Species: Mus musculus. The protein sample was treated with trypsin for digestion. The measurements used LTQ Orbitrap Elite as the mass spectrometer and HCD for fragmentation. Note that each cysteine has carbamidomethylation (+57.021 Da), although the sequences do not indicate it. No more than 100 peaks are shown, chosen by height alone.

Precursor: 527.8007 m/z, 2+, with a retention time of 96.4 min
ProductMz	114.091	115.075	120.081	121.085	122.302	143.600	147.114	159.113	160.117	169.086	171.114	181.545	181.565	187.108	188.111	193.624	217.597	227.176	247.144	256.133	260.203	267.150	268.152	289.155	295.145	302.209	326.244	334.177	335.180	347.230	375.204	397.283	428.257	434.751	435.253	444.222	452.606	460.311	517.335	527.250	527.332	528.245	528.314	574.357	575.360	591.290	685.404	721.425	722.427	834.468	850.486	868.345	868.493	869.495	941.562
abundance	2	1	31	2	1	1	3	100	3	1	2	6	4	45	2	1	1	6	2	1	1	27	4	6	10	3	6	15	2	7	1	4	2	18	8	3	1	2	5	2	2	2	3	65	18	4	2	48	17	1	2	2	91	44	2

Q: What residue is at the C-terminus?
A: Lysine, written K.

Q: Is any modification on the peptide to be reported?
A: None.

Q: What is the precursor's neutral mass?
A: Computed: 1053.587 Da. Method: (m/z − 1.00728) × 2.

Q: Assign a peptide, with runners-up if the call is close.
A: SVFFGGLSIK (almost certain)

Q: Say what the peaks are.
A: 120.081 (immonium F), 121.085 (immonium F isotope), 147.114 (y1), 159.113 (a2), 160.117 (a2 isotope), 171.114 (internal GL), 187.108 (b2), 188.111 (b2 isotope), 247.144 (internal VF), 267.150 (internal FF-CO), 268.152 (internal FF-CO isotope), 295.145 (internal FF), 334.177 (b3), 335.180 (b3 isotope), 347.230 (y3), 375.204 (internal FGGL), 434.751 (y8++), 435.253 (y8++ isotope), 460.311 (y4), 517.335 (y5), 574.357 (y6), 575.360 (y6 isotope), 721.425 (y7), 722.427 (y7 isotope), 850.486 (y8-H2O), 868.493 (y8), 869.495 (y8 isotope)

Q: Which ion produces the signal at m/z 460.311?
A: At m/z 460.311 the ion is y4, which denotes the last 4 residues (LSIK), charge 1+.

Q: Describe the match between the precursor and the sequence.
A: The deviation from the calculated m/z of 527.8002 is +0.9 ppm.

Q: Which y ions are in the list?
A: y1, y3, y4, y5, y6, y7 and y8.

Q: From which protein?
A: ATP-dependent RNA helicase DDX39A (Ddx39a, Q8VDW0), residues 145 to 154.